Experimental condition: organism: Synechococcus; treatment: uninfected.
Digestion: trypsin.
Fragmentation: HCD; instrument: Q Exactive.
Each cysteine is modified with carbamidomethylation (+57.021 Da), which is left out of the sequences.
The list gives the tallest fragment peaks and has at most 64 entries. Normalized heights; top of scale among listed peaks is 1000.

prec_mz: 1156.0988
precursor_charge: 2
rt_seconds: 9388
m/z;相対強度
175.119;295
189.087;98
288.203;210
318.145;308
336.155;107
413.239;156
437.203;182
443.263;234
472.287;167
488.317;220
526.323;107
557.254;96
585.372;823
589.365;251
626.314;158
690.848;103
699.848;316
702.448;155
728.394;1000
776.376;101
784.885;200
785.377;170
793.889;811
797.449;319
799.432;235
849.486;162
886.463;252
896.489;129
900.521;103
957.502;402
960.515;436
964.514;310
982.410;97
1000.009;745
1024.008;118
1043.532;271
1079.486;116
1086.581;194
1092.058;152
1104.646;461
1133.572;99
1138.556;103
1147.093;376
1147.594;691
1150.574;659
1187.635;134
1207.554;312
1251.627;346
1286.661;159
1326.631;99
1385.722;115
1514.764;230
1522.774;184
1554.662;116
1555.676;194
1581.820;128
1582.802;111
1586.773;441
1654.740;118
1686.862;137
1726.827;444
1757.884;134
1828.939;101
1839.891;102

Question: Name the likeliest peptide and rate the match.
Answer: KPSPPGEEQEQPPLPDLPSLR (prob. 0.99)

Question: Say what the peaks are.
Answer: 175.12 (y1+), 288.20 (y2+), 472.29 (y4+), 585.37 (y5+), 797.45 (y7+), 1104.65 (y10+), 1000.01 (y18++), 1043.53 (y19++), 1092.06 (y20++), 1079.49 (b10+), 1207.55 (b11+), 1514.76 (b14+), 1726.83 (b16+), 1839.89 (b17+), 1147.09 (parent-H2O++), 1147.59 (parent-NH3++)

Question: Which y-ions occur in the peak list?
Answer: y1, y2, y4, y5, y7, y10, y18, y19 and y20.

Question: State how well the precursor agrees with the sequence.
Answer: By calculation the m/z is 1156.1001, which means an error of -1.1 ppm.

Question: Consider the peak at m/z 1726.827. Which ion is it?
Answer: That's b16+ at m/z 1726.827, in other words the first 16 residues (KPSPPGEEQEQPPLPD), charge 1+.